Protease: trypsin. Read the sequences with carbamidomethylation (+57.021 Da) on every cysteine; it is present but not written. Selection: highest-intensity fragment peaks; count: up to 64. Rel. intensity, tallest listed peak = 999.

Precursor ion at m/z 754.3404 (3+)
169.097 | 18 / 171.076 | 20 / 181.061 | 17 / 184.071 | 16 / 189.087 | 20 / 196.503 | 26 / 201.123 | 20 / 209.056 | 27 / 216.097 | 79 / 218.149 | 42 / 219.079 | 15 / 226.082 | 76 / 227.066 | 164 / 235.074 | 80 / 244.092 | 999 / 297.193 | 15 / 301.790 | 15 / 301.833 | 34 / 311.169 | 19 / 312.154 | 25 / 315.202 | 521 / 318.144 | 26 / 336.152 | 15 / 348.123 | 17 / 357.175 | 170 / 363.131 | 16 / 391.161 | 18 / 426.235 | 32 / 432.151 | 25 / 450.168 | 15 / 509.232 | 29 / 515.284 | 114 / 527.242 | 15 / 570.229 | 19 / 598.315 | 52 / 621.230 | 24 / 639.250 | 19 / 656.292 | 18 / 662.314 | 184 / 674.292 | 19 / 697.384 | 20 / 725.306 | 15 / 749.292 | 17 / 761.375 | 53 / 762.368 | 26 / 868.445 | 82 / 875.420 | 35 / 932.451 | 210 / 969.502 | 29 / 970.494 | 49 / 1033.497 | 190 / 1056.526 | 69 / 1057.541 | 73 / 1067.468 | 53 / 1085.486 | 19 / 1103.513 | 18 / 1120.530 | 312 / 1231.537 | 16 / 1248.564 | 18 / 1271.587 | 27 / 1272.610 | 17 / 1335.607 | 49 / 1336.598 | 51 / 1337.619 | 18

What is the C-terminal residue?
Lysine (K).

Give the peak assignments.
218.149 (y2+ +AK), 315.202 (y3+ +P), 515.284 (y5+ +AE), 662.314 (y6+ +M[Oxidation]), 761.375 (y7+ +V), 875.420 (y8+ +N), 932.451 (y9+ +G), 1033.497 (y10+ +T), 1120.530 (y11+ +S), 1335.607 (y13+ +SQ), 244.092 (b2+ +DQ), 357.175 (b3+ +I), 201.123 (y2-NH3+), 297.193 (y3-H2O+), 426.235 (y4-H2O+), 598.315 (y6-CH4SO+), 697.384 (y7-CH4SO+), 868.445 (y9-CH4SO+), 969.502 (y10-CH4SO+), 1056.526 (y11-CH4SO+), 1103.513 (y11-NH3+), 226.082 (b2-H2O+), 227.066 (b2-NH3+), 527.242 (b5-H2O+), 216.097 (a2+), 169.097 (int(PA)), 171.076 (int(ST-H2O)), 189.087 (int(ST)), 219.079 (int(M[Oxidation]A)), 235.074 (int(SM[Oxidation])), 318.144 (int(STF-H2O)), 336.152 (int(STF)), 348.123 (int(M[Oxidation]AE)), 363.131 (int(M[Oxidation]SQ))

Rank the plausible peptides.
DQISTFSM[Oxidation]SQSTGNVM[Oxidation]AEPAK
Match confidence: high

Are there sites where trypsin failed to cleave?
No, none.

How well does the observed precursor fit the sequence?
Taking 754.3402 as the calculated m/z, the error equals +0.3 ppm.

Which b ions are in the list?
b2 and b3.